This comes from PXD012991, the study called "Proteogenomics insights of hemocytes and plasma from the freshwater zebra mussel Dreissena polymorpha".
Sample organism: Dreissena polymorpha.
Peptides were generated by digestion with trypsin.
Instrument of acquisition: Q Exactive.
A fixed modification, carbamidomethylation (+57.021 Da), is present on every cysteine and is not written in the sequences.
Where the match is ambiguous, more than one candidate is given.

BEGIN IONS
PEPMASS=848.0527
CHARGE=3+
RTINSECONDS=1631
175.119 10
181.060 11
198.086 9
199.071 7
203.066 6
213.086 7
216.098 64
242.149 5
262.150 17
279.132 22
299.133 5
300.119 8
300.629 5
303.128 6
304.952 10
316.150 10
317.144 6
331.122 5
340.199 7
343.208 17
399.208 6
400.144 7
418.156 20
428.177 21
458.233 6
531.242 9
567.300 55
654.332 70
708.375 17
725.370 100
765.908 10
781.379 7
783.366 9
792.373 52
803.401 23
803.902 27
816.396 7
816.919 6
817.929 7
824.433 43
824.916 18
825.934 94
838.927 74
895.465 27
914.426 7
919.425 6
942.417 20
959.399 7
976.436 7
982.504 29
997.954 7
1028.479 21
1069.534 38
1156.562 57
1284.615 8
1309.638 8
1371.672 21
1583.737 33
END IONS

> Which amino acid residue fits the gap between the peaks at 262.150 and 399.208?
Gap: 137.058 | Match: histidine (H) | Residue mass: 137.059

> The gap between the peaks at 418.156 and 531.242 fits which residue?
The peaks are 113.086 apart, matching leucine or isoleucine (L/I) with residue mass 113.084.

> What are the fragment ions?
{"175.119": "y1+ +R", "262.150": "y2+ +S", "399.208": "y3+ +H", "567.300": "y5+ +PA", "654.332": "y6+ +S", "725.370": "y7+ +A", "824.433": "y8+ +V", "895.465": "y9+ +A", "982.504": "y10+ +S", "1069.534": "y11+ +S", "1156.562": "y12+ +S", "1284.615": "y13+ +Q", "1371.672": "y14+ +S", "1583.737": "y16+ +PD", "792.373": "y16++", "942.417": "y20++", "216.098": "b2+ +SQ", "303.128": "b3+ +S", "418.156": "b4+ +D", "531.242": "b5+ +L", "959.399": "b10+", "783.366": "y16-H2O++", "997.954": "y21-NH3++", "198.086": "b2-H2O+", "199.071": "b2-NH3+", "400.144": "b4-H2O+", "203.066": "int. SD", "213.086": "int. PD", "242.149": "int. LQ", "300.119": "int. PDS", "316.150": "int. SDL", "331.122": "int. QSD", "428.177": "int. PDSQ"}

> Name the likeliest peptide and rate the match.
1. SQSDLQGGGEPDSQSSSAVASPAHSR (prob. 99%)

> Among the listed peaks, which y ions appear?
y1, y2, y3, y5, y6, y7, y8, y9, y10, y11, y12, y13, y14, y16 and y20.

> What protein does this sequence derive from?
dynamin GTPase (DPMN_129949, A0A9D4H239), residues 570 to 595.